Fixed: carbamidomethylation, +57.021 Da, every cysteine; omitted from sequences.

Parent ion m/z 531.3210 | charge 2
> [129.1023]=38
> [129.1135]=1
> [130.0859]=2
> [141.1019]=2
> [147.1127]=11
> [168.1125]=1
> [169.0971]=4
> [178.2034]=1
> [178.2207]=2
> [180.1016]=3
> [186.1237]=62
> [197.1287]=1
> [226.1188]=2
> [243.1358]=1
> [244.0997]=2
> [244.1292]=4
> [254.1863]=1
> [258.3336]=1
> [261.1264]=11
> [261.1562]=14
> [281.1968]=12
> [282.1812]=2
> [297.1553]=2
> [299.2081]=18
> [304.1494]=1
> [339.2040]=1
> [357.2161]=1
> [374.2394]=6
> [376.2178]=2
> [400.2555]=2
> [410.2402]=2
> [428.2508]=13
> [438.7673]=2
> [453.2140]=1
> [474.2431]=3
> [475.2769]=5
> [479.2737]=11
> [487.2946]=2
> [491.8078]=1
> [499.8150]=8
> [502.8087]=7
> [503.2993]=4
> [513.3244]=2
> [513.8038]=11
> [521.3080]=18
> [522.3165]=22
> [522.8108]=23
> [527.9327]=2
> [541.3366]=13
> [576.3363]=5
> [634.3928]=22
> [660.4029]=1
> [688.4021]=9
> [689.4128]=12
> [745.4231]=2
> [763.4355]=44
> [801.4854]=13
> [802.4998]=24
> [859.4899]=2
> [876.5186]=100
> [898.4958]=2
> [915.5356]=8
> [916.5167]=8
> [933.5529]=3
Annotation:
147.1127: y1 +K
261.1562: y2 +N
374.2394: y3 +L
521.3080: y4 +F
634.3928: y5 +L
763.4355: y6 +E
876.5186: y7 +L
438.7673: y7++
502.8087: y8++ +K
186.1237: b2 +GK
299.2081: b3 +L
428.2508: b4 +E
541.3366: b5 +L
688.4021: b6 +F
801.4854: b7 +L
915.5356: b8 +N
129.1023: y1-H2O
130.0859: y1-NH3
244.1292: y2-NH3
357.2161: y3-NH3
503.2993: y4-H2O
745.4231: y6-H2O
859.4899: y7-NH3
168.1125: b2-H2O
169.0971: b2-NH3
281.1968: b3-H2O
282.1812: b3-NH3
410.2402: b4-H2O
898.4958: b8-NH3
400.2555: a4
522.3165: parent-H2O++
522.8108: parent-NH3++
243.1358: int. LE
Top candidate: GKLELFLNK
ID confidence: 99%
Modified residues: none; Elemental formula: C50H84N12O13; Calculated monoisotopic mass: 1060.6281 Da; Precursor error: -0.6 ppm; Matched intensity: 78%; Order taken from the database: none

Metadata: Conditions of this sample: run type: standard. Fragmented by HCD. The sample consists of synthetic peptides.